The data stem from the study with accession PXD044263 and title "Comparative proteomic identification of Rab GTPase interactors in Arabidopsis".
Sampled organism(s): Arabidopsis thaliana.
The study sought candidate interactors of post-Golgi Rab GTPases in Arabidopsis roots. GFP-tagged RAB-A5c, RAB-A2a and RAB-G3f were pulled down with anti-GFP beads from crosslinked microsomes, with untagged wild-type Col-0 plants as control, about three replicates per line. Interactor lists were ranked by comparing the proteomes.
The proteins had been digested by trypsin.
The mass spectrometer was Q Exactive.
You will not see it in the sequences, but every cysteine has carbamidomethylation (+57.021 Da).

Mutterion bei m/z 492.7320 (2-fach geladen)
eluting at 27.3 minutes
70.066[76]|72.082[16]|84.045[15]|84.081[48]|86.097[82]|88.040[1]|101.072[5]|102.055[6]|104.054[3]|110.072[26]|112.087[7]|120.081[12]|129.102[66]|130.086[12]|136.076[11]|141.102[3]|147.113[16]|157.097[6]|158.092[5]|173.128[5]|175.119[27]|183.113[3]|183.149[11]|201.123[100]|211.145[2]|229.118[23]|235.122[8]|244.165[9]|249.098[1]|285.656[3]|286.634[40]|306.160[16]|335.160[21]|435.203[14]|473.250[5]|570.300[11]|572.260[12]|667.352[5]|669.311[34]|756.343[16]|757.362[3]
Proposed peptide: DLSPHEMR (confidence 99%)
Elemental formula: C40H65N13O14S | Monoisotopic mass: 983.4495 Da | Share of listed intensity explained: 67% | Precursor neutral mass: 983.449 Da
Fragment assignments:
175.119 y1+
306.160 y2+
435.203 y3+
572.260 y4+
286.634 y4++
669.311 y5+
335.160 y5++
756.343 y6+
229.118 b2+
158.092 y1-NH3+
88.040 a1+
201.123 a2+
70.066 imm P
84.045 imm E-H2O
86.097 imm L/I
102.055 imm E
104.054 imm M
110.072 imm H
112.087 imm R-NH3